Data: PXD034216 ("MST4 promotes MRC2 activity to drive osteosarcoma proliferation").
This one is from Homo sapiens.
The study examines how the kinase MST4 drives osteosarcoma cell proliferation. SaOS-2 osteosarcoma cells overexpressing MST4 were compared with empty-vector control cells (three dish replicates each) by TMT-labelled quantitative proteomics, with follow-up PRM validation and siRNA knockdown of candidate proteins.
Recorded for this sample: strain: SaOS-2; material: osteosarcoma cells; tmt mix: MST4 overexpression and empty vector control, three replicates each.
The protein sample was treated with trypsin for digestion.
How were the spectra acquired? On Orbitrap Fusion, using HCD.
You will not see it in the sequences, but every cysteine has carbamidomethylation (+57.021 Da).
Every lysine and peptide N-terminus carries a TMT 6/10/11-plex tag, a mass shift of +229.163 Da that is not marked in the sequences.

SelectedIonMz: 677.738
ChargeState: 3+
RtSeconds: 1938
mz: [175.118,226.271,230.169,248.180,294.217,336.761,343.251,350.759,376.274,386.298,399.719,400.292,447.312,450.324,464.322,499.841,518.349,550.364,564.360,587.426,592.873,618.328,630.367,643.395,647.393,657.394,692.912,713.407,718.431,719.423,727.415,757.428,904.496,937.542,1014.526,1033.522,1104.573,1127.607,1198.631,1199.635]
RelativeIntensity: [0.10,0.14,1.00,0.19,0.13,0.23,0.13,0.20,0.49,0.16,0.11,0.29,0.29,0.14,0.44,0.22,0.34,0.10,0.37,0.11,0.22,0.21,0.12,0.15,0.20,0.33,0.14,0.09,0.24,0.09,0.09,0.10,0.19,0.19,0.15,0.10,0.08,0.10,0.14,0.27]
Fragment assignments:
376.274: y(1)
447.312: y(2)
518.349: y(3)
647.393: y(4)
718.431: y(5)
904.496: y(7)
1033.522: y(8)
1104.573: y(9)
587.426: b(1)
294.217: b(1)(2+)
350.759: b(2)(2+)
400.292: b(3)(2+)
464.322: b(4)(2+)
499.841: b(5)(2+)
564.360: b(6)(2+)
592.873: b(7)(2+)
657.394: b(8)(2+)
692.912: b(9)(2+)
757.428: b(10)(2+)
630.367: y(4)-NH3
230.169: cleaved tag
Peptide: KIVQAEGEAEAAK
Estimated confidence: very high, 99%
Alternatives: none in contention
Chemical formula: C81[13C]12H158N19[15N]3O27
Calculated mass: 2030.1980 Da
Matched intensity: 67%
Source protein: Prohibitin-2 (PHB2, Q99623)
Taxon: Homo sapiens
Cleavage: one end was not made by the enzyme
Order not fixed by the main ion series: none